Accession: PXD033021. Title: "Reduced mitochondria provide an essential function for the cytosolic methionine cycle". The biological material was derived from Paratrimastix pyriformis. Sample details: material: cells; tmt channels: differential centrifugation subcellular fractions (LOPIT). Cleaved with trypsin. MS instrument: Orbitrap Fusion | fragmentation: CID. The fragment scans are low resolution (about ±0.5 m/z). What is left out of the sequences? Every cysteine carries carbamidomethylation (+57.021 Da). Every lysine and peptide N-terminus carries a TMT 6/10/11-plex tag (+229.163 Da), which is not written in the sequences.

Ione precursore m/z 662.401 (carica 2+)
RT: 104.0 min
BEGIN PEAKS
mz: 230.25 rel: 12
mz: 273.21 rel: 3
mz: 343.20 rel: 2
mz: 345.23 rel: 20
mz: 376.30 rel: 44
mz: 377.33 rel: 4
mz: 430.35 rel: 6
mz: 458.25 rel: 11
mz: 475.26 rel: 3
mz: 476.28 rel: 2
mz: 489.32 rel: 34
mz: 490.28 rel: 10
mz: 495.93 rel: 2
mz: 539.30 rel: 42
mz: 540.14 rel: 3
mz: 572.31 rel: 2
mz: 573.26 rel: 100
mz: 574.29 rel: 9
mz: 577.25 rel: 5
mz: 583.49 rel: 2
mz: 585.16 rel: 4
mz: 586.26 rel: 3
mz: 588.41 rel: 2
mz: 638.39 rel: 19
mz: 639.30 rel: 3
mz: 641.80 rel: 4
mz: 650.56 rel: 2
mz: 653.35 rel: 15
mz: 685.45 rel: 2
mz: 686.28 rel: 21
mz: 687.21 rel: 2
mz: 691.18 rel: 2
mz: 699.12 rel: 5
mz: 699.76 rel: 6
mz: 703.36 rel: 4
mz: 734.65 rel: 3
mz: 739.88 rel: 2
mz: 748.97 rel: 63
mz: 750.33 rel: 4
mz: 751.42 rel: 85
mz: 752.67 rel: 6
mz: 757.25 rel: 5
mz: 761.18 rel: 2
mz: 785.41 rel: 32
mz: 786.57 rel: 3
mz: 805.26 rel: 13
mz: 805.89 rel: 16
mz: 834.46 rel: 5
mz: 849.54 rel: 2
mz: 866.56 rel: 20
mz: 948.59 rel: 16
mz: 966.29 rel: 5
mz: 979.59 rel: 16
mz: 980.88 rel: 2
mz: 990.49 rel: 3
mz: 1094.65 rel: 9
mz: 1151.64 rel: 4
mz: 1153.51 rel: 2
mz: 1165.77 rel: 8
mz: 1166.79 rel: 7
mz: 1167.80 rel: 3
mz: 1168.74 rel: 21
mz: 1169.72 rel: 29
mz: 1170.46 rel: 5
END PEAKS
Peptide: DLDLVYK (confidence 0.99)
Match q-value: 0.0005
Taxon: Paratrimastix pyriformis
Precursor neutral mass: 1322.787 Da
Peak labels:
- 345.23: b1
- 376.30: y1
- 377.33: y1 13C
- 430.35: a2
- 458.25: b2
- 539.30: y2
- 540.14: y2 13C
- 573.26: b3
- 574.29: b3 13C
- 638.39: y3
- 639.30: y3 13C
- 653.35: parent-18^2
- 686.28: b4
- 687.21: b4 13C
- 751.42: y4
- 785.41: b5
- 786.57: b5 13C
- 849.54: y5-17
- 866.56: y5
- 948.59: b6
- 979.59: y6